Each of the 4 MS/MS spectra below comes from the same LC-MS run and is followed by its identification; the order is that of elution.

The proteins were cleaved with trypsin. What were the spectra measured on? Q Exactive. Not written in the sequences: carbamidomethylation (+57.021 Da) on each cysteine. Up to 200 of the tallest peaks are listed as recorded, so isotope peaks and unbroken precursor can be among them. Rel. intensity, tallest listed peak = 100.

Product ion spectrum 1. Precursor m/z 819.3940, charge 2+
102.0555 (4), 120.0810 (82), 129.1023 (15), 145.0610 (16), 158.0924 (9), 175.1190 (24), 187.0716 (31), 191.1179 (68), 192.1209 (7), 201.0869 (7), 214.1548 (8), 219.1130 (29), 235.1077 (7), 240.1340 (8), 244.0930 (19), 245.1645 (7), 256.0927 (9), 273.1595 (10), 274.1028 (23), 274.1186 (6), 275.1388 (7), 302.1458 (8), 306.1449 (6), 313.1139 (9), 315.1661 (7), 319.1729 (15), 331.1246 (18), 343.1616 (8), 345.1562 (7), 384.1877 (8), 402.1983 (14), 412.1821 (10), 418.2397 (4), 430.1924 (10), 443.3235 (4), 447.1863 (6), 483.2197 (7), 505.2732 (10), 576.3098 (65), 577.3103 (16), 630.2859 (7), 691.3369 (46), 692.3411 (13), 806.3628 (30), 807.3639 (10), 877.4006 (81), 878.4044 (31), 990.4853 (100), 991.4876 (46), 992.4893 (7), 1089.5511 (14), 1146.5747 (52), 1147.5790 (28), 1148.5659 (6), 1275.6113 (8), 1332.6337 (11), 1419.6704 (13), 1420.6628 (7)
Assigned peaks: 990.4853: y10, 120.0810: Imm-F, 877.4006: y9, 191.1179: a2, 576.3098: y6, 1146.5747: y12, 991.4876: y10 isotope, 691.3369: y7, 187.0716: internal GE, 878.4044: y9 isotope, 806.3628: y8, 219.1130: b2, 1147.5790: y12 isotope, 175.1190: y1, 274.1028: internal SGE, 244.0930: internal GEG, 331.1246: internal SGEG, 145.0610: internal SG, 577.3103: y6 isotope, 319.1729: y3, 1089.5511: y11, 1419.6704: y15, 692.3411: y7 isotope, 1332.6337: y14, 505.2732: y5, 807.3639: y8 isotope, 256.0927: internal SGE-18, 158.0924: y1-17, 343.1616: internal GEGV, 302.1458: y3-17, 1275.6113: y13, 315.1661: internal ASVG, 345.1562: b4-18, 992.4893: y10 2nd isotope, 630.2859: b7-18, 1420.6628: y15 isotope, 192.1209: a2 isotope, 235.1077: internal FS, 306.1449: b3, 102.0555: Imm-E, 418.2397: y4
Sequences that fit: {"AFSGEGVIADDASVGSR": 0.99}

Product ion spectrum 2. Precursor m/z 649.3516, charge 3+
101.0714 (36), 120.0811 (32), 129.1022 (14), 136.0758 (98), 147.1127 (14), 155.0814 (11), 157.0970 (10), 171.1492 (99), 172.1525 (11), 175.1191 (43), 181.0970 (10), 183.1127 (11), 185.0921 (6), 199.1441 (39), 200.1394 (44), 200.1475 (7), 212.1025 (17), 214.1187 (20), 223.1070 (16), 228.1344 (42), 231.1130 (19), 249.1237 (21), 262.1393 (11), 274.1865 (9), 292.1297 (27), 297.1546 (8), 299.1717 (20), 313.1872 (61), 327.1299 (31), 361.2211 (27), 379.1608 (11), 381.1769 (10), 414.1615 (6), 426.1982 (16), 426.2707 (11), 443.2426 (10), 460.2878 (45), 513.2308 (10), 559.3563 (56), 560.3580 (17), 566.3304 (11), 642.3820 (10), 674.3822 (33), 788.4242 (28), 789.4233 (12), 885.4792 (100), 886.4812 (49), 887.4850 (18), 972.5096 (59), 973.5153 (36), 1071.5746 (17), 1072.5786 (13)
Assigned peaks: 885.4792: y8, 171.1492: a2, 136.0758: Imm-Y, 313.1872: b3, 972.5096: y9, 559.3563: y5, 886.4812: y8 isotope, 460.2878: y4, 200.1394: internal NI-28, 175.1191: y1, 228.1344: internal NI, 199.1441: b2, 101.0714: Imm-Q, 973.5153: parent^2, 674.3822: y6, 327.1299: internal PND, 788.4242: y7, 361.2211: y3, 292.1297: internal YQ, 214.1187: internal VN, 299.1717: internal NIA, 887.4850: y8 2nd isotope, 560.3580: y5 isotope, 1071.5746: y10, 212.1025: internal PN, 426.1982: internal PNDV, 1072.5786: y10 isotope, 789.4233: y7 isotope, 172.1525: a2 isotope, 379.1608: internal SYQ, 426.2707: b4, 566.3304: b6-18, 443.2426: y8^2, 157.0970: internal SP-28, 274.1865: y2, 200.1475: b2 isotope, 414.1615: internal SPND, 185.0921: internal SP
Sequences that fit: {"VVNIASYQVSPNDVVSVR": 0.99}

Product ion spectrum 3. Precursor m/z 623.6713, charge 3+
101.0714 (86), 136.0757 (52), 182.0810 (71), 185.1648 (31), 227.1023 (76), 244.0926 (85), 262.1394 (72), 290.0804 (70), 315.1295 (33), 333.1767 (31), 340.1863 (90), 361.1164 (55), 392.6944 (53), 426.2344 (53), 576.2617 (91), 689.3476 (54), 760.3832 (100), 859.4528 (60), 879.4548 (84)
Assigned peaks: 760.3832: y7, 576.2617: y5, 340.1863: b3, 101.0714: Imm-Q, 244.0926: internal NE, 879.4548: b8-18, 227.1023: internal PE, 262.1394: y2, 859.4528: y8, 689.3476: y6, 315.1295: internal NEA, 333.1767: y3
Sequences that fit: {"IPELSQQTLVALNEADK": 0.90}

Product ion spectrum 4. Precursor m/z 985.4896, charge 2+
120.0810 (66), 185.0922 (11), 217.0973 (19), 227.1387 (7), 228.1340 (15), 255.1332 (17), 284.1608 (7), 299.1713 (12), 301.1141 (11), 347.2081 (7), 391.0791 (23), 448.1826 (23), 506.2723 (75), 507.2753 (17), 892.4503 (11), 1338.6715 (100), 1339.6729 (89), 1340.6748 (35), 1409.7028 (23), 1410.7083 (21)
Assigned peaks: 1338.6715: y12, 1339.6729: y12 isotope, 506.2723: y4, 120.0810: Imm-F, 1340.6748: y12 2nd isotope, 448.1826: b5, 1409.7028: y13, 1410.7083: y13 isotope, 507.2753: y4 isotope, 228.1340: internal GGL, 299.1713: internal GGLA, 892.4503: y8, 185.0922: internal PS, 284.1608: internal PSV
Sequences that fit: {"DAFGGLAPSVYALSDSPFR": 0.90}